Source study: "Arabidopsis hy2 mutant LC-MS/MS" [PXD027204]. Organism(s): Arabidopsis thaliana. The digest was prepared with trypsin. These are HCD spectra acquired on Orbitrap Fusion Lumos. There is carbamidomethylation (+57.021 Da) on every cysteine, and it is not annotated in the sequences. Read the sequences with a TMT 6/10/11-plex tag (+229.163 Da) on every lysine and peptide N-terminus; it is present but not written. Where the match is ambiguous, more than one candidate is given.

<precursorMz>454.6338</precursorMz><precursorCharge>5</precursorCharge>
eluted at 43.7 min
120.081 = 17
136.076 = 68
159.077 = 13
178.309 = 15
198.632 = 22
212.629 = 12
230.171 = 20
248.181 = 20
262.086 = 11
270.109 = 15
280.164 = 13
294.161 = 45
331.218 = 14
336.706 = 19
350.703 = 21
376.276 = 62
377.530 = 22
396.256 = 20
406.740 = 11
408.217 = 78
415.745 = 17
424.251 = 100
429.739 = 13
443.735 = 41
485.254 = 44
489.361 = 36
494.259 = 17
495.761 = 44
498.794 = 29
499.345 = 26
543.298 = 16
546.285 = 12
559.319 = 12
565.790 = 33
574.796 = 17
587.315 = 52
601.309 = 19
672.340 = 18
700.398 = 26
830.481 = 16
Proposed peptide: GHYLNATAGTCEEM[Oxidation]IK
Reliability: 0.45
Competing matches: GHYLNATAGTCEEM[Oxidation]LK (0.45)
The I/L forms fit the peaks equally well.
Measured neutral mass: 2268.133 Da
Peak identities for the leading candidate: 136.076 is Imm-Y, 159.077 is internal GT, 212.629 is b2^2, 230.171 is tag ion, 262.086 is internal TC, 294.161 is b3^2, 350.703 is b4^2, 376.276 is y1, 396.256 is a2, 424.251 is b2, 485.254 is b7-NH3^2, 489.361 is y2, 559.319 is a3, 587.315 is b3, 700.398 is b4, 830.481 is y5-CH4SO